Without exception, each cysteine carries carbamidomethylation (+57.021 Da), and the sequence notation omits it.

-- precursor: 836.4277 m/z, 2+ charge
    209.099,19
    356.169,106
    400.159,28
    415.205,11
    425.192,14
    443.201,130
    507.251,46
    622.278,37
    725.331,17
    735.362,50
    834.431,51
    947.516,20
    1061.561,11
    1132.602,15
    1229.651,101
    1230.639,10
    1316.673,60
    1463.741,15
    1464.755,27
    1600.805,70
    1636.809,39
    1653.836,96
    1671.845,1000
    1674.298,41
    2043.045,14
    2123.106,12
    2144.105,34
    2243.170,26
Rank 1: AHFSPANIVIDSSASR 99%
Formula: C72H114N22O24
Monoisotopic mass: 1670.8376 Da
Intensity explained: 84%
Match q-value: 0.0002
From protein: Sulfhydryl oxidase 1 (Qsox1, Q8BND5)
Location: 537-552
Neutral mass: 1670.841 Da
Order taken from the database: S12-R16
Fragment ions: 507.25 y5, 622.28 y6, 735.36 y7, 834.43 y8, 947.52 y9, 1061.56 y10, 1132.60 y11, 1229.65 y12, 1316.67 y13, 1463.74 y14, 1600.81 y15, 209.10 b2, 356.17 b3, 443.20 b4, 725.33 b7, 425.19 b4-H2O, 415.21 a4, 1671.85 precursor

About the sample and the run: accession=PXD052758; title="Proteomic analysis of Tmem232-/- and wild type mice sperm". The sample was prepared from Mus musculus. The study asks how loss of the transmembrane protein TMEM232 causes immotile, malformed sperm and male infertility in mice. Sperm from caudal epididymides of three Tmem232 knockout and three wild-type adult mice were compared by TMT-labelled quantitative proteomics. Recorded for this sample: material: sperm from caudal epididymis; time: 8 weeks old; multiplexed genotypes: Tmem232 knockout and wild type. Digestion: trypsin. Instrument of acquisition: timsTOF Pro. Note that fragments of known charge are reported as if singly charged.